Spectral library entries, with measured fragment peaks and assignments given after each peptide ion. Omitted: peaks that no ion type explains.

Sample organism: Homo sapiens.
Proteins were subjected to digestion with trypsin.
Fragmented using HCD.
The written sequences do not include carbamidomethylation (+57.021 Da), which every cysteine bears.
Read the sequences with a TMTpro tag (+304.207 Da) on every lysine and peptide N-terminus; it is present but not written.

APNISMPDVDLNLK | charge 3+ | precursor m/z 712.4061
185.092	140	internal PD-CO
212.103	93	internal PN
213.087	699	internal PD
305.215	152	cleaved tag
312.155	206	internal PDV
348.256	112	a(1)
376.252	979	b(1)
427.182	581	internal PDVD
451.321	999	y(1)
564.404	363	y(2)
587.348	814	b(3)
661.424	88	y(3)-NH3
672.436	136	a(4)
678.448	386	y(3)
700.431	263	b(4)
769.453	478	b(5)-H2O
787.464	480	b(5)
791.530	132	y(4)
890.512	97	a(6)
900.491	122	b(6)-H2O
906.559	156	y(5)
918.502	267	b(6)
Reliability: secure